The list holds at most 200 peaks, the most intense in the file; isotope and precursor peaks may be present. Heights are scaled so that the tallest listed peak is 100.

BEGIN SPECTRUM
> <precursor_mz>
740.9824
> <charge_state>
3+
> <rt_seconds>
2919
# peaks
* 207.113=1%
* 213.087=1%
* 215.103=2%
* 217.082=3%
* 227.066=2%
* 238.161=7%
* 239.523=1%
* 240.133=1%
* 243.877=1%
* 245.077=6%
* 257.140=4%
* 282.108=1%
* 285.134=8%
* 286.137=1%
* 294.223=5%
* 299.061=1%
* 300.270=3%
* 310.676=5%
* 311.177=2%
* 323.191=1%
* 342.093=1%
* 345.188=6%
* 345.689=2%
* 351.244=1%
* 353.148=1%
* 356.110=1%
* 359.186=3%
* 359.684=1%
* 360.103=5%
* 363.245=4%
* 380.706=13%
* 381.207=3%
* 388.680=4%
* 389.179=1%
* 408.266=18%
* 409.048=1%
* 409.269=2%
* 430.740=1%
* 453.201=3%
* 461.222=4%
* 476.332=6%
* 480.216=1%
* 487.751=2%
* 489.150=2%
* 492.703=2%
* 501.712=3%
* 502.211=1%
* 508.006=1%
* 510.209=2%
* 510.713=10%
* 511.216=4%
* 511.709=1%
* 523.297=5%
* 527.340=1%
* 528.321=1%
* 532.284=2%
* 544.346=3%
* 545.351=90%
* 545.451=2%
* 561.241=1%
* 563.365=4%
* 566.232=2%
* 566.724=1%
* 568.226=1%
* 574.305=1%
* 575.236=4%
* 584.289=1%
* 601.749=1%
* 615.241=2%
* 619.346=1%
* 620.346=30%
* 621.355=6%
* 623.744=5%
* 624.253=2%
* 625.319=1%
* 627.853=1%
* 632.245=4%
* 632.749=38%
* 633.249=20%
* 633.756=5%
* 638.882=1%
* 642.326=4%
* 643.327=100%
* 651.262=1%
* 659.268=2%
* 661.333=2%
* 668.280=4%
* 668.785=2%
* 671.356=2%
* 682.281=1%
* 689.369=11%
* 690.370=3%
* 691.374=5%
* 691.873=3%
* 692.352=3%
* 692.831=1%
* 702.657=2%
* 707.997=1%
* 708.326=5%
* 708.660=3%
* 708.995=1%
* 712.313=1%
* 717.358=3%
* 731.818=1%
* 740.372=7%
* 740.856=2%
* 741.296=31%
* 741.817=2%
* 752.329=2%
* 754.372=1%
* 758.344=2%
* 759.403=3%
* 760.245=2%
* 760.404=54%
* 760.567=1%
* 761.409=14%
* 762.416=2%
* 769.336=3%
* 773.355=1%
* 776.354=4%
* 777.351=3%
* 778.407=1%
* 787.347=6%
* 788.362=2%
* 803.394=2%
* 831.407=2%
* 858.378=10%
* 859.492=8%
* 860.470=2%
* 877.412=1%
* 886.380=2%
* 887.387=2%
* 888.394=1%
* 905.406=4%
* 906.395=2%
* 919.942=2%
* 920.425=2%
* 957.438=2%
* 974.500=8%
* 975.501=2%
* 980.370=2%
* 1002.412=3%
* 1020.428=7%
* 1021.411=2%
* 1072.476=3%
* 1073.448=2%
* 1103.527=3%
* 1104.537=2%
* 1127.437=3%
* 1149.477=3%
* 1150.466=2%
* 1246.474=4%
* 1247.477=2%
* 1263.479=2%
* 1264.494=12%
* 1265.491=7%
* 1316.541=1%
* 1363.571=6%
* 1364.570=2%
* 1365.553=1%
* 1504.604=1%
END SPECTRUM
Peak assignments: 213.087: int. PD, 215.103: int. DV, 217.082: int. DE-CO, 227.066: int. DE-H2O, 238.161: y2, 245.077: int. DE, 257.140: a2, 285.134: b2, 286.137: b2 isotope, 310.676: y6++, 311.177: y6++ isotope, 342.093: int. DED-H2O, 345.188: y7-H3PO4++, 345.689: y7-H3PO4++ isotope, 351.244: y3, 360.103: int. DED, 380.706: y8-H3PO4++, 381.207: y8-H3PO4++ isotope, 388.680: b6++, 389.179: b6++ isotope, 408.266: y4, 409.269: y4 isotope, 453.201: b7++, 487.751: y10-H3PO4++, 489.150: int. DEDE, 501.712: b8-H2O++, 502.211: b8-H2O++ isotope, 510.713: b8++, 511.216: b8++ isotope, 523.297: y5, 532.284: b4, 566.232: b9-H2O++, 566.724: b9-NH3++, 575.236: b9++, 620.346: y6, 621.355: y6 isotope, 623.744: b10-H2O++, 632.749: b10++, 633.249: b10++ isotope, 633.756: b10++ 2nd isotope, 661.333: b5, 682.281: b11++, 689.369: y7-H3PO4, 690.370: y7-H3PO4 isotope, 708.326: precursor-H3PO4+++, 708.660: precursor-H3PO4+++ isotope, 708.995: precursor-H3PO4+++ 2nd isotope, 731.818: y14-H3PO4++, 758.344: b6-H2O, 760.404: y8-H3PO4, 761.409: y8-H3PO4 isotope, 762.416: y8-H3PO4 2nd isotope, 769.336: y7-H2O, 776.354: b6, 777.351: b6 isotope, 787.347: y7, 858.378: y8, 887.387: b7-H2O, 888.394: b7-H2O isotope, 905.406: b7, 957.438: y9, 974.500: y10-H3PO4, 975.501: y10-H3PO4 isotope, 1002.412: b8-H2O, 1020.428: b8, 1072.476: y10, 1149.477: b9, 1246.474: b10-H2O, 1247.477: b10-H2O isotope, 1264.494: b10, 1265.491: b10 isotope, 1316.541: y12, 1363.571: b11, 1364.570: b11 isotope
Peptide: HFK(+4)DEDEDEDVAS(ph)PDGLGR(+6) 99%
Modifications: a SILAC label on K3, phosphorylation on S13 and a heavy SILAC label on R19 | Molecular formula: C82[13C]6H128[2H]4N25O40P | Calculated mass: 2219.9253 Da | Explained intensity: 52% | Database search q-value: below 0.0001 | From protein: Zinc finger and BTB domain-containing protein 7A (ZBTB7A, O95365) | Residues: 537-555 | Precursor neutral mass: 2219.925 Da

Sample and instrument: The specimen is from Homo sapiens. Recorded for this sample: strain: Jurkat (CD22BBz CAR clone) co-incubated with NALM6; material: cells; time: 15 min co-incubation; extract: phosphopeptides (TiO2 and Fe-NTA enrichment); fraction: high pH fraction 5. Protein digestion was performed with trypsin. MS2 spectra: HCD, acquired on Q Exactive HF-X.